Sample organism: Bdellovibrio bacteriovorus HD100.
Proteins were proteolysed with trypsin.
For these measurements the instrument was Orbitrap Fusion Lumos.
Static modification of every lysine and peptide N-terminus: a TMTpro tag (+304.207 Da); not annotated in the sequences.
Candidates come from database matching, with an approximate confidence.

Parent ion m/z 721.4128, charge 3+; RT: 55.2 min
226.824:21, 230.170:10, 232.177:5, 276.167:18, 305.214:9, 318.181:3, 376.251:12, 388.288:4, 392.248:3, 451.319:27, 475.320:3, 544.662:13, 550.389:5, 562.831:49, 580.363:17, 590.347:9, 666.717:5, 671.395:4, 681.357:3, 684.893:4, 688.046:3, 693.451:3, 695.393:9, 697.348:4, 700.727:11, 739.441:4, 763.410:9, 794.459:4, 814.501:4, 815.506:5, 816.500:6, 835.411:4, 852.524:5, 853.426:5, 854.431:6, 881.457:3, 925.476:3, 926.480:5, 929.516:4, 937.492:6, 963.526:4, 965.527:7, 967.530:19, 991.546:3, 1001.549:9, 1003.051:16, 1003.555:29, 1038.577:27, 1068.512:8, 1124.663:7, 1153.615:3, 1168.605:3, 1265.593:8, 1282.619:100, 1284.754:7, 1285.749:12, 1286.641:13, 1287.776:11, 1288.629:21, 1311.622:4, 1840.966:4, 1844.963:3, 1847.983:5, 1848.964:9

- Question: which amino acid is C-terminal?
  Residue: lysine (K).

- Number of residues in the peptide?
  Length: 11 residues.

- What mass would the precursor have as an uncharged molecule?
  2161.217 Da, found by subtracting 1.00728 from the m/z and multiplying the difference by 3.

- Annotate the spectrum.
  305.214 (cleaved tag) | 392.248 (b1) | 451.319 (y1) | 562.831 (b5(2+)) | 580.363 (y2) | 684.893 (b7(2+)) | 695.393 (y3) | 794.459 (y4) | 1038.577 (y6) | 1124.663 (b5) | 1153.615 (y7)

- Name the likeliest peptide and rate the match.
  SGKQDPFVDEK
Reliability: very strong
Probable second peptide in the scan: AMGAQYLETR (2+, m/z 722.38): 276.167 (y2) | 681.357 (y5) | 763.410 (b5) | 926.480 (b6) | 1068.512 (y9) | 1168.605 (b8)